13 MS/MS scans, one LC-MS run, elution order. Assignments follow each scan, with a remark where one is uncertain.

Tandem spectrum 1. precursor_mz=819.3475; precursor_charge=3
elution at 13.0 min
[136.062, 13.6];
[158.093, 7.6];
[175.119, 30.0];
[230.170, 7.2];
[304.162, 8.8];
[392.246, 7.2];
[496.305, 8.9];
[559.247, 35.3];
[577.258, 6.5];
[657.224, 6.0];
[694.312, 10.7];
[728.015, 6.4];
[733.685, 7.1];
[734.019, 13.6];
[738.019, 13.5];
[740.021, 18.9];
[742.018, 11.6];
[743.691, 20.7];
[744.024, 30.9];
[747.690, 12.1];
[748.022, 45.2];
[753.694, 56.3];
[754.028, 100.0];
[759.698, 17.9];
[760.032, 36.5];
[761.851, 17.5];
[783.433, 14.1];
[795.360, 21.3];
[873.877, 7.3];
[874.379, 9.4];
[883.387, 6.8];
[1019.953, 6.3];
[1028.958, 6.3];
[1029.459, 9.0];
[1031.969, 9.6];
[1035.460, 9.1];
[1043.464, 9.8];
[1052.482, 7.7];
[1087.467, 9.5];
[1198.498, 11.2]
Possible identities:
#1 (+304.21)-SS(+79.97)SRGGS(+79.97)REYETGGGSSSSR picked at isotope +1 (doubtful)
#2 (+304.21)-SS(+79.97)S(+79.97)RGGSREYETGGGSSSSR picked at isotope +1 (doubtful)
#3 (+304.21)-SSS(+79.97)RGGS(+79.97)REYETGGGSSSSR picked at isotope +1 (doubtful)
Marked peaks, taking the likeliest candidate: y1-NH3 (158.093); y1 (175.119); b1 (392.246); b2 (559.247); y8 (694.312); y9 (795.360); y11 (1087.467); y12-H2O (1198.498)

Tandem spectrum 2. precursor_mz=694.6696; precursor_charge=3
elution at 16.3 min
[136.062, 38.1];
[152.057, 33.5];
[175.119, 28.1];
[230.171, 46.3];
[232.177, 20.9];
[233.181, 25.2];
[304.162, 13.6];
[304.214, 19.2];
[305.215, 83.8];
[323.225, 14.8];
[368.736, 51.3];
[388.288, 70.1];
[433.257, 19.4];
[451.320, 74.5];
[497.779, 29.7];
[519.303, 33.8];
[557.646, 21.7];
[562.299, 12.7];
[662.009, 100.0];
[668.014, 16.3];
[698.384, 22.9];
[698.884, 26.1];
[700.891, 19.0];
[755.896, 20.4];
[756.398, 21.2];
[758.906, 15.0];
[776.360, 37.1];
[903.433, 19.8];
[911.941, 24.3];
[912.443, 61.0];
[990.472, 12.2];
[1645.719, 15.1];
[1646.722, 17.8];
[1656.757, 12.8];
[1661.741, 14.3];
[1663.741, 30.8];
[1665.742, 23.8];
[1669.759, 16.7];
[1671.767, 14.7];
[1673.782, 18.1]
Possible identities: none found

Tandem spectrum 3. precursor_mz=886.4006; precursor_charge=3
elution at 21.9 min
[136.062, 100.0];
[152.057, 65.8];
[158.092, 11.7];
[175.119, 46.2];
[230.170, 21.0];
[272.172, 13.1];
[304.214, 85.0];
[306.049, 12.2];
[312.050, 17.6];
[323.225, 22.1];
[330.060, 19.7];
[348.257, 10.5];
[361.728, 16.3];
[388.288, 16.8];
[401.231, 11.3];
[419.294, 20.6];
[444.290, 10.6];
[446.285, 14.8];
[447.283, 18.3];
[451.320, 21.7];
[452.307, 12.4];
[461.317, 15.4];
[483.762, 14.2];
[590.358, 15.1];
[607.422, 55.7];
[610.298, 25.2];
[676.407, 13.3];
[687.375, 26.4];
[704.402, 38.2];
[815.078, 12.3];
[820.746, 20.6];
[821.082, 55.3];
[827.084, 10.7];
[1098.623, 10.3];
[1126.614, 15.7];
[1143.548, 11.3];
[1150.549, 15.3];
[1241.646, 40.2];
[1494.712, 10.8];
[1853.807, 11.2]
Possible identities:
#1 (+304.21)-RENPPVEDS(+79.97)S(+79.97)DEDDK(+304.21)R picked at isotope +1 (confident)
Explained intensity: 42% | Cleavages seen: 10 of 15 | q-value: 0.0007 | Order not shown by the fragments: P5-E7, S9-D11, E12-D13
Marked peaks: y1-NH3 (158.092); y1 (175.119); y2++ (304.214); y3++ (361.728); b4++ (401.231); b1 (461.317); y5++ (483.762); b2 (590.358); y2 (607.422); a3 (676.407); b3-NH3 (687.375); b3 (704.402); a7 (1098.623); b7 (1126.614); b8 (1241.646)

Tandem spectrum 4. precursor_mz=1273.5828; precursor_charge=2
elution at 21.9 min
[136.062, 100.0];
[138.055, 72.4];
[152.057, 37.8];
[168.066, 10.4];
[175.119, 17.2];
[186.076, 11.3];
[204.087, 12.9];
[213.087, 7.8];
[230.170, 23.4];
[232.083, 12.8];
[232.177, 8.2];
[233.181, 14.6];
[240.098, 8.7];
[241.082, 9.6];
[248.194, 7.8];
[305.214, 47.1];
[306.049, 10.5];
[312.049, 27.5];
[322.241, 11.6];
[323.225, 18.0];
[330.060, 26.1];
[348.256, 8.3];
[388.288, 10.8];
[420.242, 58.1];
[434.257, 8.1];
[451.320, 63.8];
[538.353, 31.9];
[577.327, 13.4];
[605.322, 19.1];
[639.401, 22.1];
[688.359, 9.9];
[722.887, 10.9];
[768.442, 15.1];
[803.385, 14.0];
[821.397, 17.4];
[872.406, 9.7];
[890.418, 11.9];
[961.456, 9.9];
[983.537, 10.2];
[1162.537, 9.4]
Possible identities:
#1 (+304.21)-DGQTDS(+79.97)AAEESSSQETSK(+304.21) picked at isotope +1 (leaning)
#2 (+304.21)-DGQTDSAAEES(+79.97)SSQETSK(+304.21) picked at isotope +1 (doubtful)
#3 (+304.21)-DGQTDSAAEESS(+79.97)SQETSK(+304.21) picked at isotope +1 (doubtful)
Marked peaks, taking the likeliest candidate: tag ion (305.214); b1 (420.242); y1 (451.320); y2 (538.353); a3 (577.327); b3 (605.322); y3 (639.401); b4-H2O (688.359); y4 (768.442); b5-H2O (803.385); b5 (821.397); b6-H3PO4 (890.418); b7-H3PO4 (961.456); y6 (983.537)

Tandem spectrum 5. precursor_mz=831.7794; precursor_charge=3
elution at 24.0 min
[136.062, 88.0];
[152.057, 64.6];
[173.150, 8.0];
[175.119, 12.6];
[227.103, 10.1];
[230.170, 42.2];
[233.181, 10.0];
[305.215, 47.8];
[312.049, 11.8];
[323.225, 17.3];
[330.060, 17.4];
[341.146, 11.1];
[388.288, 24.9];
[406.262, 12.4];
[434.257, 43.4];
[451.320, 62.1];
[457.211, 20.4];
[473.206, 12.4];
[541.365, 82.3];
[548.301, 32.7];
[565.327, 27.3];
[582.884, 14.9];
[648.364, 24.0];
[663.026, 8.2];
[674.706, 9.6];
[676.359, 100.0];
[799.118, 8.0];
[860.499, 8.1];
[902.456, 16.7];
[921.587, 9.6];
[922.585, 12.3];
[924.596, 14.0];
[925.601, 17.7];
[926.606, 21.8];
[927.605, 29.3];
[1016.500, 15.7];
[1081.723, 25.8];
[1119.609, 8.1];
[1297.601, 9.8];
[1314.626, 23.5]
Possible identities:
#1 (+304.21)-ENQPEDRGT(+79.97)PTK(+304.21)K(+304.21) picked at isotope +1 (fairly confident)
Explained intensity: 45% | Cleavages seen: 6 of 12 | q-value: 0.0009 | Order not shown by the fragments: P4-E5, D6-T9, P10-K12
Marked peaks: tag ion (305.215); a1 (406.262); b1 (434.257); y1 (451.320); y4++ (541.365); b2 (548.301); y5-H3PO4++ (582.884); a3 (648.364); b3 (676.359); b5 (902.456); y4 (1081.723)

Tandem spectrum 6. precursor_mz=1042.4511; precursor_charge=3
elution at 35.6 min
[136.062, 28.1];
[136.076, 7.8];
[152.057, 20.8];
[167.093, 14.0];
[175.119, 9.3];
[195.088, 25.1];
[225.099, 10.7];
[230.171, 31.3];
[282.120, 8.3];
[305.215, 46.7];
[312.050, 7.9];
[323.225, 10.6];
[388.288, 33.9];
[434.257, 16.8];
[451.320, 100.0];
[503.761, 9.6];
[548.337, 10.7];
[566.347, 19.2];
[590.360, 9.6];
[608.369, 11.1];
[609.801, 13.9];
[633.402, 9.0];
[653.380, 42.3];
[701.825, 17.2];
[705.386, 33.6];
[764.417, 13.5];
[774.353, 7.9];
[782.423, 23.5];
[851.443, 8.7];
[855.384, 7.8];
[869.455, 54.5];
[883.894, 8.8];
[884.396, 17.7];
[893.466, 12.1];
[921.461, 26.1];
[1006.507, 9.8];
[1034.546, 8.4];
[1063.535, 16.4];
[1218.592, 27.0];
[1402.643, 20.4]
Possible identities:
#1 (+304.21)-ERDSELS(+79.97)DSDS(+79.97)GYGVGHSESDK(+304.21) picked at isotope +1 (tentative)
#2 (+304.21)-ERDSELS(+79.97)DS(+79.97)DSGYGVGHSESDK(+304.21) picked at isotope +1 (doubtful)
#3 (+304.21)-ERDSELS(+79.97)DSDSGY(+79.97)GVGHSESDK(+304.21) picked at isotope +1 (doubtful)
Marked peaks, taking the likeliest candidate: immonium Y (136.076); int. GH-CO (167.093); int. GH (195.088); int. HS (225.099); int. GHS (282.120); tag ion (305.215); b1 (434.257); y1 (451.320); y6++ (503.761); y2-H2O (548.337); y2 (566.347); b2 (590.360); b8-H3PO4++ (609.801); y3 (653.380); b3 (705.386); y4-H2O (764.417); y4 (782.423); y5-H2O (851.443); y5 (869.455); a5 (893.466); b5 (921.461); y6 (1006.507); b6 (1034.546); y7 (1063.535); b8-H3PO4 (1218.592)

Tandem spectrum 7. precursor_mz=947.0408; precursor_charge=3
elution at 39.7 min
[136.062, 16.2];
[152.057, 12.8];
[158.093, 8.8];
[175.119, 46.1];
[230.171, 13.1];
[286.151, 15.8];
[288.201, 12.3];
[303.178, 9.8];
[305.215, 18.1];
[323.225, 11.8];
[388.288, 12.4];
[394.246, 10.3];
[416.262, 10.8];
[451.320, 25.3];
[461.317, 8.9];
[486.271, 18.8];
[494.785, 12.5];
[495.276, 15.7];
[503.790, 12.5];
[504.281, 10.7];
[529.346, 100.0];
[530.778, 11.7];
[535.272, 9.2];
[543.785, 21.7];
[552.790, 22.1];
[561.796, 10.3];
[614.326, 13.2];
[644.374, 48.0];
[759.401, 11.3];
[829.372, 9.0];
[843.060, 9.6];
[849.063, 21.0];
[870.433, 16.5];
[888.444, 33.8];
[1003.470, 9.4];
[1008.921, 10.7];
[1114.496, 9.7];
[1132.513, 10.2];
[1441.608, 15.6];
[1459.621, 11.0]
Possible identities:
#1 (+304.21)-RRTS(+79.97)S(+79.97)DDES(+79.97)EEDEDDLLQR (leaning)
#2 (+304.21)-RRT(+79.97)SS(+79.97)DDES(+79.97)EEDEDDLLQR (doubtful)
Marked peaks, taking the likeliest candidate: y1-NH3 (158.093); y1 (175.119); y2-NH3 (286.151); y2 (303.178); tag ion (305.215); b4-H3PO4++ (394.246); y3 (416.262); b1 (461.317); y4 (529.346); y5 (644.374); y6 (759.401); y7-H2O (870.433); y7 (888.444); y8 (1003.470); y9-H2O (1114.496); y9 (1132.513); y12-H3PO4 (1459.621)

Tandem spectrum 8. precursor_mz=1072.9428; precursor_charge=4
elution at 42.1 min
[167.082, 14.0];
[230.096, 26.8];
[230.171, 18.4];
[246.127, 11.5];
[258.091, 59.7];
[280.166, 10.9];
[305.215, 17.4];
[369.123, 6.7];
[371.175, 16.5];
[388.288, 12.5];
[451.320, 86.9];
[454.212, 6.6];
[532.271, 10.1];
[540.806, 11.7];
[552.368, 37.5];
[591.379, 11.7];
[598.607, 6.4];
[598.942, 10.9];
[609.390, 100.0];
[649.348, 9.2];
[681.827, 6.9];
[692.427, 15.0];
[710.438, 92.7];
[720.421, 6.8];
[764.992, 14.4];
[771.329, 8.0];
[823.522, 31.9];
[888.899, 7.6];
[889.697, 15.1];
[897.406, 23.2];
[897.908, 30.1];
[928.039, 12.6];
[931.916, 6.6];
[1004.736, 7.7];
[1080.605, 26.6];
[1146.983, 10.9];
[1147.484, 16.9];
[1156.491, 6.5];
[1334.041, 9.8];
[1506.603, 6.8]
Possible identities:
#1 (+304.21)-SQEREETES(+79.97)RC(+57.02)DSEGEDEEDDT(+79.97)EPC(+57.02)LTGTK(+304.21) picked at isotope +2 (doubtful)
#2 (+304.21)-SQEREETES(+79.97)RC(+57.02)DS(+79.97)EGEDEEDDTEPC(+57.02)LTGTK(+304.21) picked at isotope +2 (doubtful)
#3 (+304.21)-SQEREET(+79.97)ESRC(+57.02)DSEGEDEEDDT(+79.97)EPC(+57.02)LTGTK(+304.21) picked at isotope +2 (doubtful)
#4 (+304.21)-SQEREET(+79.97)ESRC(+57.02)DS(+79.97)EGEDEEDDTEPC(+57.02)LTGTK(+304.21) picked at isotope +2 (doubtful)
Marked peaks, taking the likeliest candidate: int. PC(+57.02)-CO (230.096); int. PC(+57.02) (258.091); tag ion (305.215); int. PC(+57.02)L (371.175); y1 (451.320); b6++ (532.271); y7++ (540.806); y2 (552.368); y3-H2O (591.379); y3 (609.390); b3 (649.348); b9-H3PO4++ (681.827); y4-H2O (692.427); y4 (710.438); y5 (823.522); b12-H3PO4++ (897.406); b12-H3PO4++ iso1 (897.908); y7 (1080.605)

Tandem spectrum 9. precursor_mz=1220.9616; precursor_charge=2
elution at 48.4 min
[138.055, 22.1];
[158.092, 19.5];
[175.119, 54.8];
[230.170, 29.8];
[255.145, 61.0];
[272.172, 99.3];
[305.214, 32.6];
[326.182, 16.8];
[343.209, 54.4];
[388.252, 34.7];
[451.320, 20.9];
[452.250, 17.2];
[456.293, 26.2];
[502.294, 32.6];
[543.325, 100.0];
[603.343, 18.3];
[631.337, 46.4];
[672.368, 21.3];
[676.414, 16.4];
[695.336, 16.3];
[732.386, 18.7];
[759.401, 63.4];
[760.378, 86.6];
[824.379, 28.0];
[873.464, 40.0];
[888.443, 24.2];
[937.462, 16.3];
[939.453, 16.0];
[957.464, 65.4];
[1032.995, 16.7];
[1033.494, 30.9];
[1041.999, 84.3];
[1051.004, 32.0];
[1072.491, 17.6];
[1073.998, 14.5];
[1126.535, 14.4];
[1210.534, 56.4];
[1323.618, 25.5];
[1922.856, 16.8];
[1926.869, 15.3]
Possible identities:
#1 (+304.21)-M(+15.99)NEEIS(+79.97)S(+79.97)DS(+79.97)ESESLAPR (confident)
Explained intensity: 66% | Cleavages seen: 12 of 16 | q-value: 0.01 | Order not shown by the fragments: N2-E3, S6-S9
Marked peaks: y1-NH3 (158.092); y1 (175.119); y2-NH3 (255.145); y2 (272.172); tag ion (305.214); y3-NH3 (326.182); y3 (343.209); b1 (452.250); y4 (456.293); b2-CH4SO (502.294); y5 (543.325); b3-CH4SO (631.337); y6 (672.368); b3 (695.336); y7 (759.401); b4-CH4SO (760.378); b4 (824.379); b5-CH4SO (873.464); y8 (888.443); b5 (937.462); y9-H3PO4 (957.464); y10-H3PO4 (1072.491)

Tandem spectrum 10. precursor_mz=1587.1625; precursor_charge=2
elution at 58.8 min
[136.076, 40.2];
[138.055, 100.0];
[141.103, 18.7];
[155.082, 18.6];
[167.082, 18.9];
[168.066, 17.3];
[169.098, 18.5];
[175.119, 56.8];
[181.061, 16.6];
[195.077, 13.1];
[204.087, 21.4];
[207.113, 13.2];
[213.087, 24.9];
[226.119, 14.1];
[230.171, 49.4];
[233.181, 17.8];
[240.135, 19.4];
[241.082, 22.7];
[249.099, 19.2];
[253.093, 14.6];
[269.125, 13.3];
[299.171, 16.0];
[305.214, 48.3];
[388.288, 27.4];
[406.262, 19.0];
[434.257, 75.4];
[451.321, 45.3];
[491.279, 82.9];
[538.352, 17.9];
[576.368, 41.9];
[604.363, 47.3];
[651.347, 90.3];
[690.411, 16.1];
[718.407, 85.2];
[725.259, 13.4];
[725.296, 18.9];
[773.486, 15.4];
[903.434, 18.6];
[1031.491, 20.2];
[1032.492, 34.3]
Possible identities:
#1 (+304.21)-EGINPGYDDYADS(+79.97)DEDQHDAYLER picked at isotope +2 (tentative)
#2 (+304.21)-EGINPGY(+79.97)DDYADSDEDQHDAYLER picked at isotope +2 (doubtful)
#3 (+304.21)-EGINPGYDDY(+79.97)ADSDEDQHDAYLER picked at isotope +2 (doubtful)
Marked peaks, taking the likeliest candidate: immonium Y (136.076); int. PG (155.082); y1 (175.119); int. HD (253.093); int. NPG (269.125); tag ion (305.214); a1 (406.262); b1 (434.257); b2 (491.279); a3 (576.368); b3 (604.363); y5 (651.347); a4 (690.411); b4 (718.407); y7 (903.434); y8 (1031.491); y8 iso1 (1032.492)

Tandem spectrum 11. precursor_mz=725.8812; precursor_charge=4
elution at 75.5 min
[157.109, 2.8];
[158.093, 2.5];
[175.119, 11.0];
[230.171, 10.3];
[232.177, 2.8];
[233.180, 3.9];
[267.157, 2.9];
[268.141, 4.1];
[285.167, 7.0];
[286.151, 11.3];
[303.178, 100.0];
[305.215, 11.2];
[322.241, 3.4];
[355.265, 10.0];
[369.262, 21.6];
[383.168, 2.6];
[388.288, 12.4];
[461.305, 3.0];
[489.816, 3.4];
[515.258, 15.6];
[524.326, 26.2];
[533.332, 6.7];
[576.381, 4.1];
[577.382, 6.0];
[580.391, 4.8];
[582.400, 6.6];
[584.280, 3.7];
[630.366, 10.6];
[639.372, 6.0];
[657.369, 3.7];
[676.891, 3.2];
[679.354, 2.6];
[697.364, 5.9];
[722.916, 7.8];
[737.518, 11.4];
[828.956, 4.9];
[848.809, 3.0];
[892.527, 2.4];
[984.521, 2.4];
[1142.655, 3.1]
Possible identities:
#1 (+304.21)-K(+304.21)PSSS(+79.97)PDLWK(+304.21)VS(+79.97)PDQR picked at isotope +1 (leaning)
#2 (+304.21)-K(+304.21)PSS(+79.97)SPDLWK(+304.21)VS(+79.97)PDQR picked at isotope +1 (doubtful)
Marked peaks, taking the likeliest candidate: y1-H2O (157.109); y1-NH3 (158.093); y1 (175.119); y2-H2O (285.167); y2-NH3 (286.151); y2 (303.178); tag ion (305.215); b1++ (369.262); b3++ (461.305); y4 (515.258); y5-H3PO4 (584.280); b1 (737.518)

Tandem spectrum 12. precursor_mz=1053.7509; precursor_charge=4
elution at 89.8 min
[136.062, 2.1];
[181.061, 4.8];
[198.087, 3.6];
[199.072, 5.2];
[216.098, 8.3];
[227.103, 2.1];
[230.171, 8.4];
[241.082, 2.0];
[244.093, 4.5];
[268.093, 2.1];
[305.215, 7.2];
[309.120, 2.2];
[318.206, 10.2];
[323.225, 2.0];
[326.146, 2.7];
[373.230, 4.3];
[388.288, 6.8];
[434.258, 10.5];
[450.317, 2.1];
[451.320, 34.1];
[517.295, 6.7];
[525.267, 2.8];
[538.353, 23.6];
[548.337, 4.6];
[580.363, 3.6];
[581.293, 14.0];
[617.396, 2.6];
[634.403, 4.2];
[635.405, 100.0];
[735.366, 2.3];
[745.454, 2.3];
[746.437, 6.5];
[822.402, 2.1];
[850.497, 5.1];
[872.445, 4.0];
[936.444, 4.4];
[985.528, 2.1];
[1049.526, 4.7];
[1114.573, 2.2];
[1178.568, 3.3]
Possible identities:
#1 (+304.21)-EM(+15.99)PGSNIES(+79.97)S(+79.97)PEVEERPAVLSALDQSQSQPSK(+304.21) picked at isotope +1 (doubtful)
#2 (+304.21)-EM(+15.99)PGSNIESS(+79.97)PEVEERPAVLSALDQS(+79.97)QSQPSK(+304.21) picked at isotope +1 (doubtful)
#3 (+304.21)-EM(+15.99)PGSNIESS(+79.97)PEVEERPAVLS(+79.97)ALDQSQSQPSK(+304.21) picked at isotope +1 (doubtful)
#4 (+304.21)-EM(+15.99)PGSNIES(+79.97)SPEVEERPAVLSALDQS(+79.97)QSQPSK(+304.21) picked at isotope +1 (doubtful)
Marked peaks, taking the likeliest candidate: int. QS-H2O (198.087); int. QS (216.098); int. PE (227.103); int. DQ (244.093); tag ion (305.215); y3++ (318.206); y4-H2O++ (373.230); b1 (434.258); y1 (451.320); b2-CH4SO (517.295); y2 (538.353); b2 (581.293); y3-H2O (617.396); y3 (635.405); b4 (735.366); y4-H2O (745.454); y4-NH3 (746.437); b5 (822.402); y5 (850.497); b6-CH4SO (872.445); b6 (936.444); b7-CH4SO (985.528); b7 (1049.526); b8-CH4SO (1114.573); b8 (1178.568)

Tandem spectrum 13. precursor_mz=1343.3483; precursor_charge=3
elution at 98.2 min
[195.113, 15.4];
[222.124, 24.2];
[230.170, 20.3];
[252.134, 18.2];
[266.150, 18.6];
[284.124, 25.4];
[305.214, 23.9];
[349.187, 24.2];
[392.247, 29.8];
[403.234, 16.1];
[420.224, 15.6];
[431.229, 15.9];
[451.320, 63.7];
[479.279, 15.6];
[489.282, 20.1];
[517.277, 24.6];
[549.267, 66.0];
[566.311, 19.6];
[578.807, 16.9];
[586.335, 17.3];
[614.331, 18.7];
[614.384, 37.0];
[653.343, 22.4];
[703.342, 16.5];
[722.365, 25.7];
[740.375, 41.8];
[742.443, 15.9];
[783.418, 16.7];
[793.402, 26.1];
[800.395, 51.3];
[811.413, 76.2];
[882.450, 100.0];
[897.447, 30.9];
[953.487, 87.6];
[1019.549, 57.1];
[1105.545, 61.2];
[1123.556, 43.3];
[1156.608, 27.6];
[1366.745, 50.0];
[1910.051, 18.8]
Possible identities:
#1 (+304.21)-SSSSSAAAST(+79.97)PPPGPPAPADPLGYLPLHGGYQYK(+304.21) picked at isotope +1 (leaning)
#2 (+304.21)-SSSSSAAAS(+79.97)TPPPGPPAPADPLGYLPLHGGYQYK(+304.21) picked at isotope +1 (doubtful)
Marked peaks, taking the likeliest candidate: int. PP (195.113); int. PPG (252.134); int. PPA (266.150); int. PAD (284.124); tag ion (305.214); int. PPPG (349.187); b1 (392.247); int. PGPPA (420.224); int. PLGY (431.229); y1 (451.320); b2 (479.279); int. PPGPPA (517.277); int. PPAPAD (549.267); b3 (566.311); y7++ (578.807); y2 (614.384); b4 (653.343); b5-H2O (722.365); b5 (740.375); y3 (742.443); a6 (783.418); b6-H2O (793.402); b6 (811.413); b7 (882.450); b8 (953.487); y6 (1019.549); b10-H3PO4 (1123.556); y7 (1156.608); y9 (1366.745); y14 (1910.051)

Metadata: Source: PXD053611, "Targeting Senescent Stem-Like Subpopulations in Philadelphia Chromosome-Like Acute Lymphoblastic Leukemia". The sample was prepared from Mus musculus. The study looks for mechanisms of therapeutic escape in CRLF2-rearranged Ph-like acute lymphoblastic leukemia patient-derived xenografts treated in vivo with the JAK inhibitor ruxolitinib. Leukemia cells harvested at five treatment timepoints from two xenograft models were combined in one TMT16 phosphoproteomics pool. The pool was fractionated, and each run is one fraction. Cells were lysed, digested, desalted and labelled with TMT16, then pooled. The pool was separated by high-pH HPLC into 40 fractions concatenated to 20. Phosphopeptides were enriched with TiO2 and analysed on a Q Exactive HF. Sample details: run type: fraction series; material: leukemia cells from xenograft; health: CRLF2-rearranged Ph-like B-cell acute lymphoblastic leukemia; treatment: ruxolitinib in vivo; extract: TiO2 phosphopeptide enrichment; mixed channels: ruxolitinib 0, 3, 7, 28, 56 days in two xenograft models; fraction: 5. Protease for the digest: trypsin. Instrument: Q Exactive HF; fragmentation: HCD.